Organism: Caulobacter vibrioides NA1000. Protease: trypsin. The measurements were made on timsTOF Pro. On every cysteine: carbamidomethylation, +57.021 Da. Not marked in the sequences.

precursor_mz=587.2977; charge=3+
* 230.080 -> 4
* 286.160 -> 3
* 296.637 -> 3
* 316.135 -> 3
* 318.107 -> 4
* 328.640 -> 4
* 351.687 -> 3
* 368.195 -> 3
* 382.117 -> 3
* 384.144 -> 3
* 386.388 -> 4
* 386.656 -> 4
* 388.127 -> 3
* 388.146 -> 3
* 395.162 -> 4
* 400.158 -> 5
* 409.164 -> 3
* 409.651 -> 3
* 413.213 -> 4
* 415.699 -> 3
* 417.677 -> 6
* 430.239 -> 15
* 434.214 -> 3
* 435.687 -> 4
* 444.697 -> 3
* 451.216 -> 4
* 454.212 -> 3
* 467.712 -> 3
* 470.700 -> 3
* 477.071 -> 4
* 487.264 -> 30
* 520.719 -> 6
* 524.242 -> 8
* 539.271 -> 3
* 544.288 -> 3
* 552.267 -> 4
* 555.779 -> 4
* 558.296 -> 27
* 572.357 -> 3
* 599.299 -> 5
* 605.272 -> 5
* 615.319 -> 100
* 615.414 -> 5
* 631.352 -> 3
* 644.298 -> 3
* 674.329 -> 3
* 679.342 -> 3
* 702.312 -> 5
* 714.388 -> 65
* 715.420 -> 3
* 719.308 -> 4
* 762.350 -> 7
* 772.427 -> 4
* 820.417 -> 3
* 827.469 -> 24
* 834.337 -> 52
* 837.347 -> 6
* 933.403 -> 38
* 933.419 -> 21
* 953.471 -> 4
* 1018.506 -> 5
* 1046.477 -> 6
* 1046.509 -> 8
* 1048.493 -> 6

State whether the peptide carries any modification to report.
Modifications to report: none.

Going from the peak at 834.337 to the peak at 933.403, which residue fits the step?
The separation is 99.066, consistent with valine (V) at residue mass 99.068.

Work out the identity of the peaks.
409.16 (b7-NH3²⁺), 413.21 (y4-NH3), 417.68 (b7²⁺), 430.24 (y4), 487.26 (y5), 558.30 (y6), 605.27 (b5), 615.32 (y7), 714.39 (y8), 719.31 (b6), 827.47 (y9), 834.34 (b7), 933.40 (b8), 1046.48 (b9)

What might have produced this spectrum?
{"ERDGFNDVIVGAGPSAR": "secure, 99%"}

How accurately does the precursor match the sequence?
Theoretical m/z 587.2956; mass error +3.6 ppm.

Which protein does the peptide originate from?
TonB-dependent receptor (CCNA_03444, A0A0H3CDA5), residues 208 to 224.

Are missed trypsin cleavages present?
missed=1; after R2.

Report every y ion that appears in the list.
y4, y5, y6, y7, y8 and y9.